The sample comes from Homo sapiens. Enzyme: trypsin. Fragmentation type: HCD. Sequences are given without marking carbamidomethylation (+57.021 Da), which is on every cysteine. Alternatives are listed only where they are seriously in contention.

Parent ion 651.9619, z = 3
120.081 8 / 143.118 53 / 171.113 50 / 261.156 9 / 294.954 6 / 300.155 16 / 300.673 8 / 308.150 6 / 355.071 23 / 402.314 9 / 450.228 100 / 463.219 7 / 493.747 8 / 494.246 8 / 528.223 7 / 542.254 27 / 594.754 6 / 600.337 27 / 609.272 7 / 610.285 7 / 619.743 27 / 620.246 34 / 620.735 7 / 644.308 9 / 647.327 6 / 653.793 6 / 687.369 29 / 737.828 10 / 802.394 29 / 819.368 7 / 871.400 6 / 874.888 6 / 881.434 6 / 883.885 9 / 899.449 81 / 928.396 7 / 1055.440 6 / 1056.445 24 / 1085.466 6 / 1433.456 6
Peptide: AVEYFQDN[Deamidated]SPDSPELNK
ID confidence: 0.50
Not ruled out: AVEYFQ[Deamidated]DNSPDSPELNK (confidence 0.50)
The peaks do not settle the modification site.
Protein match: Exocyst complex component 7 (EXOC7, Q9UPT5); Position in protein: 122-138
Ion assignments for the first candidate:
261.156: y2
600.337: y5
300.673: y5++
687.369: y6
802.394: y7
899.449: y8
450.228: y8++
493.747: y9++
171.113: b2
300.155: b3
463.219: b4
610.285: b5
1055.440: b9
881.434: y8-H2O
542.254: y10-H2O++
737.828: y13-NH3++
883.885: y15-NH3++
143.118: a2
120.081: immonium F
494.246: y9++ isotope